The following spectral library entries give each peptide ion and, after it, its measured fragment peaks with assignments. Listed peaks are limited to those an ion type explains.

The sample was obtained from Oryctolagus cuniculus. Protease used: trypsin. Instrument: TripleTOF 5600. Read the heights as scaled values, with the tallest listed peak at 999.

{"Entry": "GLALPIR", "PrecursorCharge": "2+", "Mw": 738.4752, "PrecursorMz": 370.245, "peaks": {"143.12": [414, "a2"], "157.13": [50, "int. LA-CO"], "158.09": [19, "y1-NH3"], "171.11": [227, "b2"], "175.12": [145, "y1"], "183.15": [112, "int. LP-CO"], "185.13": [19, "int. LA"], "211.14": [83, "int. LP"], "242.15": [155, "b3"], "271.18": [81, "y2-NH3"], "282.18": [17, "int. ALP"], "288.20": [50, "y2"], "361.24": [18, "p-H2O^2"], "367.25": [36, "y3-H2O"], "368.23": [319, "y3-NH3"], "385.26": [739, "y3"], "481.31": [34, "y4-NH3"], "498.34": [306, "y4"], "569.38": [999, "y5"]}}
Confidence in the match: 0.99